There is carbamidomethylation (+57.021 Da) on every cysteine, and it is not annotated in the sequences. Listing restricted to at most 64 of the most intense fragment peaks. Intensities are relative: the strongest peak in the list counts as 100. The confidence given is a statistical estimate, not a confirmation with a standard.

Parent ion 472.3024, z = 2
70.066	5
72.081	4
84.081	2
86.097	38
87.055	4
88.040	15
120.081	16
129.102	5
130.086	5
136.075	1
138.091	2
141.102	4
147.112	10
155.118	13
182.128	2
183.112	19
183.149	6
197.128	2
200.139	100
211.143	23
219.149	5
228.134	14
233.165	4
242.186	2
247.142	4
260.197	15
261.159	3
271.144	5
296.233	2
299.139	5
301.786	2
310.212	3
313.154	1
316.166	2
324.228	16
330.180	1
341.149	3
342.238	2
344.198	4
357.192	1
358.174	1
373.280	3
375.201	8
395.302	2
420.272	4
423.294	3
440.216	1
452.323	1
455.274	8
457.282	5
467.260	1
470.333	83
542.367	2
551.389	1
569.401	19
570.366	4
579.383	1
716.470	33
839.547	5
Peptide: NLFVPLIK [very high, 99%]
Molecular formula: C47H78N10O10
Intensity explained: 80%
Bonds covered: 6 of 7
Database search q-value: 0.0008
Protein: Short chain dehydrogenase (SMACR_01191, A0A8S8ZXZ9)
Species: Sordaria macrospora
Neutral mass: 942.590 Da
Fragment assignments: 70.066: imm(P), 72.081: imm(V), 84.081: imm(K-NH3), 86.097: imm(L/I), 87.055: a1, 120.081: imm(F), 129.102: y1-H2O, 130.086: y1-NH3, 147.112: y1, 183.149: int. PL-CO, 197.128: int. VP, 200.139: a2, 211.143: int. PL, 219.149: int. FV-CO, 228.134: b2, 233.165: int. LF-CO, 242.186: y2-H2O, 247.142: int. FV, 260.197: y2, 261.159: int. LF, 310.212: int. VPL, 324.228: int. PLI, 344.198: int. FVP, 357.192: b3-H2O, 358.174: b3-NH3, 373.280: y3, 375.201: b3, 423.294: int. VPLI, 452.323: y4-H2O, 457.282: int. LFVP, 470.333: y4, 569.401: y5, 716.470: y6

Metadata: Sampled organism(s): Sordaria macrospora. Sample details: strain: R19027 (wild type); genotype: wild type; genome: PRJNA391581; material: mycelium; time: 7 days; medium: BMM liquid medium; method: trypsin digestion, pH 8. Protein digestion was performed with trypsin.